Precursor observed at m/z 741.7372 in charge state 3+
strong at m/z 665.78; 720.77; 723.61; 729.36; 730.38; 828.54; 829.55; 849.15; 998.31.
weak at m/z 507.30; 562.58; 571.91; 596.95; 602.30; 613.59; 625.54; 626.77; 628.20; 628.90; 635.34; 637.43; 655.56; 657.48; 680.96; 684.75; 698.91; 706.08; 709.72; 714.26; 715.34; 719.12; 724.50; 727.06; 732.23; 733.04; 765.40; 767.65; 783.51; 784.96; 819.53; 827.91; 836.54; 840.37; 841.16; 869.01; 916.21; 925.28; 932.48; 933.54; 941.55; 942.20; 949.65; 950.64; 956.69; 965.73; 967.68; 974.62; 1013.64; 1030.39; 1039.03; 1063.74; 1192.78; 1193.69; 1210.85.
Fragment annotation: 602.30: y_5 | 828.54: y_7 +PE | 956.69: y_8 +K | 1013.64: y_9 +G | 507.30: y_9²⁺ | 571.91: y_10²⁺ +E | 628.90: y_11²⁺ +N | 784.96: y_14²⁺ +QAL | 849.15: y_15²⁺ +Q | 941.55: y_16²⁺ +K[Carbamidomethyl] | 998.31: y_17²⁺ +L | 665.78: y_17³⁺ | 655.56: b_5 | 783.51: b_6 +Q | 967.68: b_8 +AL | 1210.85: b_10 +NE | 925.28: b_16²⁺ | 974.62: b_17²⁺ +V | 637.43: b_5-H2O | 836.54: b_7-H2O | 949.65: b_8-H2O | 1063.74: b_9-H2O | 1192.78: b_10-H2O | 596.95: b_10-H2O²⁺ | 829.55: y_7 isotope
Interpretation: EVLK[Carbamidomethyl]QQALNEGKPENIVEK [80%] or [Carbamidomethyl]-EVLKQQALNEGKPENIVEK [5%]
Protein: Elongation factor Ts (tsf, A6QGF7)
Location: 208-226
Taxon: Staphylococcus aureus

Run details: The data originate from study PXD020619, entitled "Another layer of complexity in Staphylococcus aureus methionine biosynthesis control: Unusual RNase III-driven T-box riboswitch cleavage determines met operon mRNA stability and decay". The sample is from Staphylococcus aureus subsp. aureus str. Newman. Sample conditions: strain: Newman; material: cells; medium: chemically defined medium without methionine; treatment: methionine addition after methionine deprivation; dose: 10 mM methionine; time: 60 min after methionine addition; method: Orbitrap Elite, label-free. Protein digestion was performed with trypsin. The method of fragmentation was CID. The fragment scans are low resolution (about ±0.5 m/z).